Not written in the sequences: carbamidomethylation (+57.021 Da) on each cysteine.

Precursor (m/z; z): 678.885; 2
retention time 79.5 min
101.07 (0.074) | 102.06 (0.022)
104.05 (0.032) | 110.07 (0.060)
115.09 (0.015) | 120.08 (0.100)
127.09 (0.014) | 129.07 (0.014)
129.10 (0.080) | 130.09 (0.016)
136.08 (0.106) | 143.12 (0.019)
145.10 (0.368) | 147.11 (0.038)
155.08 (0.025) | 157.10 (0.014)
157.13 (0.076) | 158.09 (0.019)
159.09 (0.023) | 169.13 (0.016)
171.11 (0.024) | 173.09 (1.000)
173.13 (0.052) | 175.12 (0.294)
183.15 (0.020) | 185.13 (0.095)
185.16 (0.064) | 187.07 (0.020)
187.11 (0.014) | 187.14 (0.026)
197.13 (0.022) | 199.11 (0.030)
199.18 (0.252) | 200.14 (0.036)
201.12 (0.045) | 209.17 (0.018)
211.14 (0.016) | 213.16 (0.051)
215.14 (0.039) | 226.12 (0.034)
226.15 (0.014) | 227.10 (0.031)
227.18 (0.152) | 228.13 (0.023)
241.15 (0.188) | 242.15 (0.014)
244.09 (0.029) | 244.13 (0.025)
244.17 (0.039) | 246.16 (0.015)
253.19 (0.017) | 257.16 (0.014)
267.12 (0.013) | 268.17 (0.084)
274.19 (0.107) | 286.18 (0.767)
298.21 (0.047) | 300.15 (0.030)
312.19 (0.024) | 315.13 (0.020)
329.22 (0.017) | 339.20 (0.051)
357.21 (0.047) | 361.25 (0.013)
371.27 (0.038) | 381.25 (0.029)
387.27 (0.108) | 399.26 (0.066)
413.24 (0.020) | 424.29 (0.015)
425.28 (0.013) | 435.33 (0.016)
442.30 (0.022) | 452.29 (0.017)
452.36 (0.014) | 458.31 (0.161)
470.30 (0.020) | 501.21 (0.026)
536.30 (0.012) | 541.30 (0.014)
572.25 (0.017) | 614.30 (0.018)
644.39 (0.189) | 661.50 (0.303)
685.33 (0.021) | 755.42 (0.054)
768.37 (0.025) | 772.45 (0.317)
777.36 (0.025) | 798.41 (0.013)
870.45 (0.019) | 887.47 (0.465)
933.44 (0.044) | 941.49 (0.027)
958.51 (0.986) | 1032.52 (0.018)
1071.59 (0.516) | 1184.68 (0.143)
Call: TALLADQWALVR
Estimated confidence: high, 99%
Lower-ranked matches: -
Modified residues: none | Calculated monoisotopic mass: 1355.7561 Da | Intensity explained: 77% | Cleavages seen: 10 of 11 | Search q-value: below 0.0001 | Organism: Myxococcus xanthus | Measured neutral mass: 1355.755 Da
Fragment ions: {"immonium Q": 101.07, "a2": 145.10, "b2-H2O": 155.08, "int. AL-CO": 157.13, "y1-NH3": 158.09, "immonium W": 159.09, "b2": 173.09, "y1": 175.12, "int. AL": 185.13, "int. LV-CO": 185.16, "int. AD": 187.07, "int. LL-CO": 199.18, "int. LV": 213.16, "int. LL": 227.18, "int. DQ": 244.09, "y2-NH3": 257.16, "b3-H2O": 268.17, "y2": 274.19, "b3": 286.18, "int. ALL": 298.21, "int. LAD": 300.15, "int. ADQ": 315.13, "a4": 371.27, "b4-H2O": 381.25, "y3": 387.27, "b4": 399.26, "int. LLAD": 413.24, "a5": 442.30, "b5-H2O": 452.29, "y4": 458.31, "b5": 470.30, "int. ADQW": 501.21, "y9++": 536.30, "y5": 644.39, "y6-NH3": 755.42, "y6": 772.45, "y7-NH3": 870.45, "y7": 887.47, "y8": 958.51, "y9": 1071.59, "y10": 1184.68}

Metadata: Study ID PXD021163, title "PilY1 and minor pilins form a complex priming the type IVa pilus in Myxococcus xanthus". Organism: Myxococcus xanthus DK 1622. The study asks how PilY1 and four minor pilins contribute to type IVa pilus extension in Myxococcus xanthus. Label-free proteomics was used on whole-cell extracts of cells grown on CTT agar and on pull-downs of tagged PilY1.3 or PilW3 against tagged GFP controls, to find interaction partners within the pilus machine. Proteolysis: trypsin. The data come from Q Exactive.